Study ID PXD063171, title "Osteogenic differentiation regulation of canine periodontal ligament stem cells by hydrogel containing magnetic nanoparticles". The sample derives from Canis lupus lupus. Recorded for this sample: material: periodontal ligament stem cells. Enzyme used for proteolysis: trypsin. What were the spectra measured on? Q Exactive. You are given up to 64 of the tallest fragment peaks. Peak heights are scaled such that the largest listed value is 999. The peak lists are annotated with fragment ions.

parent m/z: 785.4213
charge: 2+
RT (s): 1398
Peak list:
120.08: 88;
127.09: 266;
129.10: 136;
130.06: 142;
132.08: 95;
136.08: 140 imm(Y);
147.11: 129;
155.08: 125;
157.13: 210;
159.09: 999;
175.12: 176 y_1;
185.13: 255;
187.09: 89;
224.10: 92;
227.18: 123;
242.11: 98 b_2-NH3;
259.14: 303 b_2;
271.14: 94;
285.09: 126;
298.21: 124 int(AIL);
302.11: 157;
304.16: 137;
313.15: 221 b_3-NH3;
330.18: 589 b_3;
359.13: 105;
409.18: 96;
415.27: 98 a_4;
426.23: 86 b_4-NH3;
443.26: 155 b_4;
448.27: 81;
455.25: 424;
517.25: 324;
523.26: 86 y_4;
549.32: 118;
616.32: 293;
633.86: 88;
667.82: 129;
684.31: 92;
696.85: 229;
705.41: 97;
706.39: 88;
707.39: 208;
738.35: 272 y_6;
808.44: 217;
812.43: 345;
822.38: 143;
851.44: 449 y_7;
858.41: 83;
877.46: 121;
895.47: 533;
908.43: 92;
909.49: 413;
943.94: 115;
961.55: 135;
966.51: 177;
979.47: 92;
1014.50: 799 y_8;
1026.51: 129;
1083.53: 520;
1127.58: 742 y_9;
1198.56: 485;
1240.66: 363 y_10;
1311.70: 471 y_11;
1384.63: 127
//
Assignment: SK[Carbamyl]AILYLNTGYQR (high, 85%); or [Carbamyl]-SKAILYLNTGYQR (very low, 5%)
The doubt is over which residue is modified.
Formula: C70H112N20O21 | Precursor mass error: -1.9 ppm | Matched intensity: 36% | Bonds covered: 8 of 12 | Species: Bos taurus | Neutral mass: 1568.828 Da | Order taken from the database: S1-K2, N8-T9, G10-Q12